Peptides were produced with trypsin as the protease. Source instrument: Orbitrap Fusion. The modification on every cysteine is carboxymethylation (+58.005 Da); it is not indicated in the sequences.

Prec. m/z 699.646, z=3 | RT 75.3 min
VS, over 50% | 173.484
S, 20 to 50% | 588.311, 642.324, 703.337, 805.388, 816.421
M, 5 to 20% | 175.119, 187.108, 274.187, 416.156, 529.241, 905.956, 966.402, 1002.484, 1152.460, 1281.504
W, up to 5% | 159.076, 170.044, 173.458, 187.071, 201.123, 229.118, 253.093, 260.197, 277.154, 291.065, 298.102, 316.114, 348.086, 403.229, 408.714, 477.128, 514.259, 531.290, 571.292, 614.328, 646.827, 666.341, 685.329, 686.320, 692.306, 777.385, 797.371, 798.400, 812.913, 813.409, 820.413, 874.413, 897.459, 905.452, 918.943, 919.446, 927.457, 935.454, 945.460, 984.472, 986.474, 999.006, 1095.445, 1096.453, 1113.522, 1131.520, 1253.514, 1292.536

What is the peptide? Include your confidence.
DHYILYCEGELDGQEVR
Probability correct: 99%
Close rivals: nothing close

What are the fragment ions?
y1: 175.119
y2: 274.187
y3: 403.229
y4: 531.290
y5: 588.311
y6: 703.337
y7: 816.421
y7^2+: 408.714
y8: 945.460
y9: 1002.484
y10: 1131.520
y11: 1292.536
b2: 253.093
b3: 416.156
b4: 529.241
b5: 642.324
b6: 805.388
b7: 966.402
b8: 1095.445
b9: 1152.460
b10: 1281.504
y4-17: 514.259
y6-18: 685.329
y8-18: 927.457
y9-18: 984.472
y10-18: 1113.522
a5: 614.328
a10: 1253.514
internal-EG-28: 159.076
internal-EG: 187.071
internal-LD-28: 201.123
internal-LD: 229.118
internal-YI: 277.154
internal-CE: 291.065
internal-EGE-18: 298.102
internal-EGE: 316.114
internal-CEG: 348.086
internal-CEGE: 477.128
b8 isotope: 1096.453

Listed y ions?
y1, y2, y3, y4, y5, y6, y7, y8, y9, y10 and y11.

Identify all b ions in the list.
b2, b3, b4, b5, b6, b7, b8, b9 and b10.

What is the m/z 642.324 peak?
m/z 642.324, ion b5, the first 5 residues (DHYIL), charge 1+.

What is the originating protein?
Lipocalin-1 (LCN1, P53715), residues 114 to 130; number of other genes with the same peptide: 2.